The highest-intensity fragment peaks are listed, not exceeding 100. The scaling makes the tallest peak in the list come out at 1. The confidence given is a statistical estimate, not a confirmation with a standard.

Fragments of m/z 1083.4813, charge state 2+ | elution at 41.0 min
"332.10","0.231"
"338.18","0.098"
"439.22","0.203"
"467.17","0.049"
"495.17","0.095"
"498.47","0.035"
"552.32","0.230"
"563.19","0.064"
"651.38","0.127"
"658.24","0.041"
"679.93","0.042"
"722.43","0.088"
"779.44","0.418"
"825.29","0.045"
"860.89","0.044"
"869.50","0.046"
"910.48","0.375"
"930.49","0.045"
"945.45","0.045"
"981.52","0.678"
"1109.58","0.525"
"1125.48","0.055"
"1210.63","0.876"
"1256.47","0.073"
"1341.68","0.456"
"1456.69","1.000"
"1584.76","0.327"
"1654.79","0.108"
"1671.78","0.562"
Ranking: {"SDEYSQDMTQAMGAVLTYR": "secure, 99%"}
PTMs: none | Formula: C90H140N24O34S2 | Error: +3.5 ppm | Explained intensity: 89%
Annotated peaks: y2 338.18, y4 552.32, y5 651.38, y6 722.43, y7 779.44, y8 910.48, y9 981.52, y10 1109.58, y11 1210.63, y12 1341.68, y13 1456.69, y14 1584.76, y15 1671.78, b3 332.10, b4 495.17, b7 825.29, b11 1256.47

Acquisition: The sample was prepared from Arabidopsis thaliana. Peptides were generated by digestion with trypsin. Data were collected on Q Exactive.